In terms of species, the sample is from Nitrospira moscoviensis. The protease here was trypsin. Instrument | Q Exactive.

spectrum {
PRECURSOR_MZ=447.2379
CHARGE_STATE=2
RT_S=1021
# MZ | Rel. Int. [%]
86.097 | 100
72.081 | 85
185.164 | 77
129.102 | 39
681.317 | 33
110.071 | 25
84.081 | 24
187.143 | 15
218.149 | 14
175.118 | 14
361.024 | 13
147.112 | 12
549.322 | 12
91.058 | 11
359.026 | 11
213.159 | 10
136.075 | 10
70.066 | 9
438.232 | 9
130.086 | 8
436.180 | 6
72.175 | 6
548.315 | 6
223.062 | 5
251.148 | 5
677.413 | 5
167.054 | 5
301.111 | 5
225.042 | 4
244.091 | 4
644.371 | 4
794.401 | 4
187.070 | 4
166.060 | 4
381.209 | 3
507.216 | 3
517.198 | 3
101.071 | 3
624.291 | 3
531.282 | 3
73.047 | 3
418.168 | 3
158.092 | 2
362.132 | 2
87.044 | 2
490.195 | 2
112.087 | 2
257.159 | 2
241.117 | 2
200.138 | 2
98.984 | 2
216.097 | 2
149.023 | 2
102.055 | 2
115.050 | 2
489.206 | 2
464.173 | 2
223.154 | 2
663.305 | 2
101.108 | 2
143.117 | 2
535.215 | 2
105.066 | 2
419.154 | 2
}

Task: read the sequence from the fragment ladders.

For precursor m/z 447.2379 and charge 2+: neutral mass 892.461 Da.

Beginning at water plus a proton (19.018), read the y ions from the C-terminus:
y1 147.112: +128.094 = K
y2 218.149: +71.037 = A
y3 381.209: +163.060 = Y
y4 438.232: +57.023 = G
y6 624.291: +186.059 = a gap consistent with A + D, or E + G
y7 681.317: +57.026 = G
y8 794.401: +113.084 = L/I
Intact peptide (MH+) less the final y ion: 99.07 = V

These singly charged ions give only part of the sequence: VLG{186.059}GYAK. L stands for leucine or isoleucine, which have the same mass.

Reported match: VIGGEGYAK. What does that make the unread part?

The gap of 186.059 is GE, calculated 186.064.
The whole peptide comes to 892.465 Da, against 892.461 measured.

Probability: 99%
Annotated peaks:
imm. L/I 86.10
imm. V 72.08
a2 185.16
y1-18 129.10
y7 681.32
imm. K-17 84.08
y2 218.15
y1 147.11
b2 213.16
imm. Y 136.08
y4 438.23
y1-17 130.09
internal GGEG 301.11
internal GGE 244.09
y8 794.40
internal GE 187.07
y3 381.21
y6 624.29
y2-18 200.14
imm. E 102.06
internal GG 115.05
y7-18 663.31
imm. K 101.11